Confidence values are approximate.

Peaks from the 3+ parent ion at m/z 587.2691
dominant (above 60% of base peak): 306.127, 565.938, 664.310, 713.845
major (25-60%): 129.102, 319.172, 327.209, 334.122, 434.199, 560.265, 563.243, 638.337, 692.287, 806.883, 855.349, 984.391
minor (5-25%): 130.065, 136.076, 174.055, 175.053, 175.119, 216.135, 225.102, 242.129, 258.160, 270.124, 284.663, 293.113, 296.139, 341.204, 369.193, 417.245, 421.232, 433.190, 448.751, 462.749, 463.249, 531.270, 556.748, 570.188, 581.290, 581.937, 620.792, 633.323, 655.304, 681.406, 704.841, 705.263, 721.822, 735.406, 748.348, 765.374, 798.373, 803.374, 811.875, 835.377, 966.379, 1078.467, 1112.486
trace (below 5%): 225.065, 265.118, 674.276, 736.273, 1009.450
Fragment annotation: y1 +R = 175.12, y3 +GS = 319.17, y4 +D = 434.20, y5 +E = 563.24, y6 +E = 692.29, y7 +Y = 855.35, y8 +E = 984.39, y9 +K = 1112.49, y9 2+ = 556.75, y10 2+ +K = 620.79, y11 2+ +S = 664.31, y12 2+ +V = 713.85, y13 2+ +W = 806.88, b2 +M[+15.9949]W = 334.12, b3 +V = 433.19, y6-H2O = 674.28, y8-H2O = 966.38, y12-H2O 2+ = 704.84, y13-NH3 2+ = 798.37, b2-CH4SO = 270.12, b3-CH4SO = 369.19, a2 = 306.13, precursor-CH4SO 3+ = 565.94, int. SK = 216.14, int. EY-CO = 265.12, int. EY = 293.11, immonium Y = 136.08
Assignment: M[+15.9949]WVSKKEYEEDGSR
Confidence in the match: 99%
Formula: C75H114N20O27S
Precursor error: -1.6 ppm
Share of listed intensity explained: 67%
Cleavages seen: 12 of 13
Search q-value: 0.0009
From protein: Beta-centractin (ACTR1B, P42025)
Position in protein: 356-369
Taxon: Homo sapiens

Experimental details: The sample was obtained from Homo sapiens. Recorded for this sample: run type: fraction series; material: purified dynactin complex from brain; treatment: BS3 crosslinking; dose: 1.5 mM BS3; time: 2 hours crosslinking at 4 °C; extract: strong cation exchange crosslink enrichment; fraction: SCX fractions 22-23. Protease for the digest: trypsin. Spectra were acquired on Orbitrap Fusion Lumos.